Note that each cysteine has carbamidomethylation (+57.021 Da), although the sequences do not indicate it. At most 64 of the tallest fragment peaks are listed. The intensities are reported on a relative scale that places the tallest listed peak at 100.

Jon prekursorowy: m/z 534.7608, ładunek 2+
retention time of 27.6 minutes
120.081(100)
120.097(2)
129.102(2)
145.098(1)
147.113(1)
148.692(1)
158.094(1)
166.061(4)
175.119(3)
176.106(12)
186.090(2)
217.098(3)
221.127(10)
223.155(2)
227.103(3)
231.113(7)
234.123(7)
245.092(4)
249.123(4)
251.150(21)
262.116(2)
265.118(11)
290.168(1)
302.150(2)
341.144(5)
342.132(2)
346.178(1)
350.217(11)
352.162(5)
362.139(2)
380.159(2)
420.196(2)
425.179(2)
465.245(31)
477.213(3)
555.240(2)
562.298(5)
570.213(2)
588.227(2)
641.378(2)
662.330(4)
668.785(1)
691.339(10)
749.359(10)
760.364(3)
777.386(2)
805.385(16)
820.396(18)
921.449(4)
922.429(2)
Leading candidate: FTASELMNR
Probability correct: 99%
Matched intensity: 47% | Backbone bonds with an ion: 6 of 8 | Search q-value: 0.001 | Precursor neutral mass: 1067.507 Da
Explained peaks:
immonium F 120.081
y1-NH3 158.094
y1 175.119
a2 221.127
b2-H2O 231.113
b2 249.123
b3-H2O 302.150
y3 420.196
y5 662.330
y6 749.359
y7 820.396
y8 921.449

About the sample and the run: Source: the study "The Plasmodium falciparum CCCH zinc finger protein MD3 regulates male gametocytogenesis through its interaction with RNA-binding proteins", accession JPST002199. The sample: organism: Plasmodium falciparum. The proteins had been digested by trypsin. The technique used to fragment the peptides was HCD.